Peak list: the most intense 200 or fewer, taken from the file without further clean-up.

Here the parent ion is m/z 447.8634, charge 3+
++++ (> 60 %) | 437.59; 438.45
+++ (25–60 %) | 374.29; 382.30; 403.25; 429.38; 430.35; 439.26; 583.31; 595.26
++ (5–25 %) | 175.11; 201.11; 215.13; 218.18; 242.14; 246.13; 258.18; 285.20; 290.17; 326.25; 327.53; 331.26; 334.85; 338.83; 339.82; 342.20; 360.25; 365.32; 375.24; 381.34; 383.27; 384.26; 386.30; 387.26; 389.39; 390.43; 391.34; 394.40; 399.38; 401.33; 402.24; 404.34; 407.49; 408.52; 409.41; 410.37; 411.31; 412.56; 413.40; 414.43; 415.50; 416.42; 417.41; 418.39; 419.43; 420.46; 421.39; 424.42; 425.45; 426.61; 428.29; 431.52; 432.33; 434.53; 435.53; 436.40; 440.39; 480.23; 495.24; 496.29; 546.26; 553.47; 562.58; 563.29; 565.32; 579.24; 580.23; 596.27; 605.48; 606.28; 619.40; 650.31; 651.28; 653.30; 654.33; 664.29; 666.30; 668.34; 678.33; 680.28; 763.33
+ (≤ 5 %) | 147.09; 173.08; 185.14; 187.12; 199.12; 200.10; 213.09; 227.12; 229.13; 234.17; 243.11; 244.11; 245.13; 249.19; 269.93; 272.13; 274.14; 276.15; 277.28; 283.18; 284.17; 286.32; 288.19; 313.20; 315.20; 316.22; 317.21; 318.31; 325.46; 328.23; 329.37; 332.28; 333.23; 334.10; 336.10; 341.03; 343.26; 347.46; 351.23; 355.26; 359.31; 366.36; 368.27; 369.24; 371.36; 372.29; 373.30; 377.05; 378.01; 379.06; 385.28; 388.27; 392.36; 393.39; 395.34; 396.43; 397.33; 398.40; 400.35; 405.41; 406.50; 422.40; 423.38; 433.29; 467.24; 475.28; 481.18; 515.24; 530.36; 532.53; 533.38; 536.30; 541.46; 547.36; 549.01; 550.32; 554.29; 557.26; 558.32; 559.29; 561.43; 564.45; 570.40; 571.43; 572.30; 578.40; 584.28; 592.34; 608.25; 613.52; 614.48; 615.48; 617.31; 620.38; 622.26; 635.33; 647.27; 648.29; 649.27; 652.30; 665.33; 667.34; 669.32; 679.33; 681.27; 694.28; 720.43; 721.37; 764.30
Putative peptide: MKGDM[Oxidation]PADFDAK (confidence 90%); alternatively M[Oxidation]KGDMPADFDAK (confidence 5%)
The site of the modification is ambiguous.
Modified residues: oxidation on M5
Molecular formula: C56H88N14O20S2
Monoisotopic mass: 1340.5741 Da
Precursor error: -4.2 ppm
Explained intensity: 12%
Bonds covered: 3 of 11
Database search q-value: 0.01
Assignments, assuming the first: y5 = 595.26; b7^2 = 374.29; y7^2 = 382.30; b5 = 579.24; y5 iso1 = 596.27; y7 = 763.33; y2 = 218.18; b5^2 = 290.17; b5 iso1 = 580.23; y7 iso1 = 764.30

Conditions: The protein sample was treated with trypsin for digestion. The mass spectrometer was LTQ Orbitrap Velos. MS2 resolution: low (0.5 m/z tolerance).